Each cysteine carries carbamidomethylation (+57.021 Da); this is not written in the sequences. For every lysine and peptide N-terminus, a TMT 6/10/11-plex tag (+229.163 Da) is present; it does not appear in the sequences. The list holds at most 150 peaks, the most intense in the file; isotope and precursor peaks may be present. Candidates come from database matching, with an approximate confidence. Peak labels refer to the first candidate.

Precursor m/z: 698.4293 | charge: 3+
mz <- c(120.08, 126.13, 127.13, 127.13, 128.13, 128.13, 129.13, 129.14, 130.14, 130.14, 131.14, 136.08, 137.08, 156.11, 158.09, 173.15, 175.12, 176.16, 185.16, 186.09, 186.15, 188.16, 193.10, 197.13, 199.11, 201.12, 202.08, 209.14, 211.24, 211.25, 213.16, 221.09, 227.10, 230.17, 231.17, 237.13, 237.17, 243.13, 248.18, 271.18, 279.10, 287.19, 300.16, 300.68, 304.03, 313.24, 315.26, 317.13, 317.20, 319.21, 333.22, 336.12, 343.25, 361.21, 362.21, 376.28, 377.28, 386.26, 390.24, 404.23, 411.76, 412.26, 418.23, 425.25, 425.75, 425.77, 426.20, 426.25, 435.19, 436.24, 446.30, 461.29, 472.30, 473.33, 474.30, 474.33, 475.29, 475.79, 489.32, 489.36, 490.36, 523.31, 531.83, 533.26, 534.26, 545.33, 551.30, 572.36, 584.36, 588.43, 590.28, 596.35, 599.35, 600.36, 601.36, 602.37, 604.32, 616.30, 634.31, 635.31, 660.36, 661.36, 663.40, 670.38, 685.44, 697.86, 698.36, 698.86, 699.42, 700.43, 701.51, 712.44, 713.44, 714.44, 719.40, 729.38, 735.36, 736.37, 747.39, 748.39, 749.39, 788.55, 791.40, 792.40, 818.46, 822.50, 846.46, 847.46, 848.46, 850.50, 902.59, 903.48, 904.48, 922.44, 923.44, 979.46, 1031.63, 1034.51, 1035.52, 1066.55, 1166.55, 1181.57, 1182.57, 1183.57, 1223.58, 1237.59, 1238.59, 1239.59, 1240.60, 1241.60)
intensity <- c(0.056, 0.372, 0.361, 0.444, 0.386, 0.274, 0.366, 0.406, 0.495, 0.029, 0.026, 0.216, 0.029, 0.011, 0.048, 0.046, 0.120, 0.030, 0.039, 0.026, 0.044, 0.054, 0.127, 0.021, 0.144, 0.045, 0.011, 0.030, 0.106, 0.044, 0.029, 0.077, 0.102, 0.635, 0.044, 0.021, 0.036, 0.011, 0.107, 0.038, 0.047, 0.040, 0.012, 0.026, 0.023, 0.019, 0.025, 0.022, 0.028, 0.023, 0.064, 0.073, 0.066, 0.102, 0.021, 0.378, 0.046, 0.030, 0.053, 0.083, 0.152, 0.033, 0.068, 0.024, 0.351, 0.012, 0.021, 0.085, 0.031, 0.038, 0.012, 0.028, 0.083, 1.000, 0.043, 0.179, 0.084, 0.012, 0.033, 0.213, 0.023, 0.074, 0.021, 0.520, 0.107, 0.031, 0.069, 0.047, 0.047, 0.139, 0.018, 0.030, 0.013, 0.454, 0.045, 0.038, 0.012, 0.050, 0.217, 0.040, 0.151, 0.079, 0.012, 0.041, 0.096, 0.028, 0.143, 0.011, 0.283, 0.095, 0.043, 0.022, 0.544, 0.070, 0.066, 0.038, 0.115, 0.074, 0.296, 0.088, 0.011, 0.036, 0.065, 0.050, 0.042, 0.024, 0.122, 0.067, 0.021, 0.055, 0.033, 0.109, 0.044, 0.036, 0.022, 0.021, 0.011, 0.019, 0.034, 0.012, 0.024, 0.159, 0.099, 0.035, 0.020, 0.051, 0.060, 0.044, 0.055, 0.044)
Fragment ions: 126.13 is tag reporter, 127.13 is tag reporter, 127.13 is tag reporter, 128.13 is tag reporter, 128.13 is tag reporter, 129.13 is tag reporter, 129.14 is tag reporter, 130.14 is tag reporter, 130.14 is tag reporter, 131.14 is tag reporter, 230.17 is intact tag, 231.17 is intact tag+i, 315.26 is a(1), 343.25 is b(1), 376.28 is y(1), 377.28 is y(1)+i, 386.26 is y(5)-17^2, 425.75 is b(5)^2, 426.25 is b(5)^2+i, 472.30 is b(2), 475.29 is b(6)^2, 475.79 is b(6)^2+i, 489.36 is y(2), 490.36 is y(2)+i, 531.83 is b(7)^2, 572.36 is a(3), 588.43 is y(3), 596.35 is b(8)^2, 600.36 is b(3), 601.36 is b(3)+i, 685.44 is a(4), 701.51 is y(4), 713.44 is b(4), 714.44 is b(4)+i, 788.55 is y(5), 822.50 is a(5), 850.50 is b(5), 902.59 is y(6), 1031.63 is y(7)
What it could be:
1. LEQIHVLENSLVLK	99%
PTMs: only the fixed ones | Formula: C90[13C]8H167N21[15N]2O26 | Calculated monoisotopic mass: 2092.2662 Da | Precursor error: -0.0 ppm | Cleavages seen: 13 of 13 | Termini: one end was not made by the enzyme

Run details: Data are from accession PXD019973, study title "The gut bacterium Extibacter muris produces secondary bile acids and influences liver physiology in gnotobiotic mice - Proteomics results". The origin of the sample is Mus musculus. Conditions of this sample: material: liver. Peptides were produced with trypsin as the protease. For these measurements the instrument was Q Exactive HF.